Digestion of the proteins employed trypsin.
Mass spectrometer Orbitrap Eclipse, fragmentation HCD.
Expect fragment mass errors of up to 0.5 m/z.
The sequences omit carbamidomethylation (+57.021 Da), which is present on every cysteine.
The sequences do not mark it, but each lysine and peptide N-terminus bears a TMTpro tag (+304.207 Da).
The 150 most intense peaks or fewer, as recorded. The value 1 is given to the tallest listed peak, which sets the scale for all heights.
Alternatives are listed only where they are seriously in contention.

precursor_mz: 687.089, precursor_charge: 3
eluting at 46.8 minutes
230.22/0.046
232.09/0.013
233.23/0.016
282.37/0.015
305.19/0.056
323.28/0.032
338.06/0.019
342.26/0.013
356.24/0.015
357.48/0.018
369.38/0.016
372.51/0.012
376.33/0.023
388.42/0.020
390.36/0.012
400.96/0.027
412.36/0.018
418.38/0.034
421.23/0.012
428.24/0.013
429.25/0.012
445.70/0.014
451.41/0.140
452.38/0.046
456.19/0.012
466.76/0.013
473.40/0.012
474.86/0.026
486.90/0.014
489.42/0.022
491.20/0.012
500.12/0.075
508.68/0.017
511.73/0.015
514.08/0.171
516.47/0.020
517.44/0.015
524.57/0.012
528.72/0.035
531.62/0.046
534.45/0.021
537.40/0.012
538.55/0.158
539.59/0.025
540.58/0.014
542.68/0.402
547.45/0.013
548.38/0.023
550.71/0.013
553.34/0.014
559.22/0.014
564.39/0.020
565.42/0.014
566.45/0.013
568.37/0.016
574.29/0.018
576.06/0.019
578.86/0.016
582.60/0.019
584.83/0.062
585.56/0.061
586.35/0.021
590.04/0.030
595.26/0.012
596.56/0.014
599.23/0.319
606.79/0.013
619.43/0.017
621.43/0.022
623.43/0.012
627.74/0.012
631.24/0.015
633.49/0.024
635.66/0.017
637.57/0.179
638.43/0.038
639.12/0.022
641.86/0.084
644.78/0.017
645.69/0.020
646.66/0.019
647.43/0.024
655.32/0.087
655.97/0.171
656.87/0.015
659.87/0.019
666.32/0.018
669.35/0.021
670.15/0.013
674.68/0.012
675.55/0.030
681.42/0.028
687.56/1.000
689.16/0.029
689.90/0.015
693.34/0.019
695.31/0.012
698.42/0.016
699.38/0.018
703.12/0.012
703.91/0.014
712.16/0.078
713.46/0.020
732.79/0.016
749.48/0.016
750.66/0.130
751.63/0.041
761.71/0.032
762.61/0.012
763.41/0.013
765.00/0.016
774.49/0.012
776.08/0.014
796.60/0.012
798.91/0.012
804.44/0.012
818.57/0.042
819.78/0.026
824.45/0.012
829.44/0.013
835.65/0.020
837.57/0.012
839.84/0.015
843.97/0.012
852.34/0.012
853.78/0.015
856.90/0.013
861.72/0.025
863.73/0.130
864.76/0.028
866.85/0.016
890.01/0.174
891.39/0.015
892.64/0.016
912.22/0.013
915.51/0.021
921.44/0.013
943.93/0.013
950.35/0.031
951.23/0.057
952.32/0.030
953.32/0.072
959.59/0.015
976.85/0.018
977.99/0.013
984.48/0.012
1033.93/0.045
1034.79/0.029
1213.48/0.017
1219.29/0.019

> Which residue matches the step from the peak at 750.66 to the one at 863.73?
For a gap of 113.07, the match is leucine or isoleucine (L/I), with residue mass 113.08.

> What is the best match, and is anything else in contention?
LAQGSGAHGLLIVSK [0.99]

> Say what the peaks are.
[(451.41, "y1"), (538.55, "y2"), (637.57, "y3"), (750.66, "y4"), (863.73, "y5"), (976.85, "y6"), (1033.93, "y7"), (418.38, "b1"), (489.42, "b2"), (818.57, "b6"), (514.08, "b8(2+)"), (542.68, "b9(2+)"), (599.23, "b10(2+)"), (655.32, "b11(2+)"), (712.16, "b12(2+)"), (452.38, "y1 13C"), (539.59, "y2 13C"), (638.43, "y3 13C"), (751.63, "y4 13C"), (864.76, "y5 13C"), (977.99, "y6 13C"), (1034.79, "y7 13C")]